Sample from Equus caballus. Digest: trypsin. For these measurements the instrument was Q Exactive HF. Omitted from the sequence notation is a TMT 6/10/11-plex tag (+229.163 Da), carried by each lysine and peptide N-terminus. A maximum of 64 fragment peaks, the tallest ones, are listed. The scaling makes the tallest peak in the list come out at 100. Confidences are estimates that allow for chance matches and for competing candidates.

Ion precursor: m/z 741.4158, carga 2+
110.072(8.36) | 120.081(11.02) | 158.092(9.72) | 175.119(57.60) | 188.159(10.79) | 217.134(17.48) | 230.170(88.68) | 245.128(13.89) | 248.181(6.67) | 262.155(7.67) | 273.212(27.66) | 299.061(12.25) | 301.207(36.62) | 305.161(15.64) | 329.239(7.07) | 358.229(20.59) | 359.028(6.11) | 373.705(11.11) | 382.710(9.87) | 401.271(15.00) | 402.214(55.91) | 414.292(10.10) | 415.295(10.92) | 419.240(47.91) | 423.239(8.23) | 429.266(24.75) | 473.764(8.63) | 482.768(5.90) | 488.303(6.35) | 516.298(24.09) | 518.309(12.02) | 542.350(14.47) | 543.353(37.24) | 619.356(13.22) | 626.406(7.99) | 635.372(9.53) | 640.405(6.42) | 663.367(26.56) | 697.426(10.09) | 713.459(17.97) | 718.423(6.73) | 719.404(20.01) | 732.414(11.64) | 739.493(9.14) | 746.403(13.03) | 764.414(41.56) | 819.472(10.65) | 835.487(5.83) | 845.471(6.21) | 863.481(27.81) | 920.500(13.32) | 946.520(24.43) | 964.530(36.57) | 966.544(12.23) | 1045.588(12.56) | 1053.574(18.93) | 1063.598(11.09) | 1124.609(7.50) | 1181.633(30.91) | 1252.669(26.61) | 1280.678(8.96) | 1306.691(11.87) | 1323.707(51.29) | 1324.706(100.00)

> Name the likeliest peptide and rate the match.
AGASFTVTVPFR
Posterior probability: 99%

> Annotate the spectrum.
175.119 -> y1 +R, 419.240 -> y3 +PF, 518.309 -> y4 +V, 619.356 -> y5 +T, 718.423 -> y6 +V, 819.472 -> y7 +T, 966.544 -> y8 +F, 1053.574 -> y9 +S, 1124.609 -> y10 +A, 1181.633 -> y11 +G, 301.207 -> b1 +A, 358.229 -> b2 +G, 429.266 -> b3 +A, 516.298 -> b4 +S, 663.367 -> b5 +F, 764.414 -> b6 +T, 863.481 -> b7 +V, 964.530 -> b8 +T, 1063.598 -> b9 +V, 158.092 -> y1-NH3, 305.161 -> y2-NH3, 402.214 -> y3-NH3, 746.403 -> b6-H2O, 845.471 -> b7-H2O, 946.520 -> b8-H2O, 1045.588 -> b9-H2O, 273.212 -> a1, 401.271 -> a3, 488.303 -> a4, 635.372 -> a5, 835.487 -> a7, 732.414 -> p-H2O++, 217.134 -> int. PF-CO, 245.128 -> int. PF, 120.081 -> imm. F, 230.170 -> tag ion